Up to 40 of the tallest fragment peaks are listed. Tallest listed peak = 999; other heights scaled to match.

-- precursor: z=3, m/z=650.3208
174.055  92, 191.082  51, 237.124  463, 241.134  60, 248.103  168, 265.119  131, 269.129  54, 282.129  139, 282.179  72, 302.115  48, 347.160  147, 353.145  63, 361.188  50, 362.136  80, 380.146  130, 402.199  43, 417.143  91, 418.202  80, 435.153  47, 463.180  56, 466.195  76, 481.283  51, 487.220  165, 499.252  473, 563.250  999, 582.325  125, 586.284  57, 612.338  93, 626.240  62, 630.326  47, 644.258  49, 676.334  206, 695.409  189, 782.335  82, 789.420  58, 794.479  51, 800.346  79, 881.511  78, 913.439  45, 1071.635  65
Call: TYDTYVGIGW[+3.9949]LIPGM[+15.9949]DK
Confidence: 85%
Modifications: oxidation to kynurenine on W10 and oxidation on M15; Formula: C89H133N19O28S; Monoisotopic mass: 1947.9288 Da; Explained intensity: 71%; Bond coverage: 9 of 16; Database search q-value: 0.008; Source protein: Peptidyl-prolyl cis-trans isomerase FKBP9 (FKBP9, O95302); Location: 192-208; Organism: Homo sapiens; Measured neutral mass: 1947.941 Da
Assignments:
y(4)+ 466.195
y(5)+ 563.250
y(5)++ 282.129
y(6)+ 676.334
y(7)+ 789.420
b(2)+ 265.119
b(3)+ 380.146
b(5)+ 644.258
b(7)+ 800.346
b(8)+ 913.439
y(4)-CH4SO+ 402.199
y(5)-CH4SO+ 499.252
y(6)-CH4SO+ 612.338
b(3)-H2O+ 362.136
b(4)-H2O+ 463.180
b(5)-H2O+ 626.240
b(7)-H2O+ 782.335
a(2)+ 237.124
int GW[+3.9949] 248.103
int PGM[+15.9949] 302.115
int IGW[+3.9949] 361.188
int PGM[+15.9949]D 417.143

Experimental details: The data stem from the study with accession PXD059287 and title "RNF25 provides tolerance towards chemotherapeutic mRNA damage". The material is from Homo sapiens. Experimental condition: strain: HAP1; material: cells; dose: 5 µM; time: 4 hours; extract: diGly (ubiquitin remnant) peptide enrichment. Protein cleavage by trypsin. MS/MS on Q Exactive Plus, fragmentation by HCD.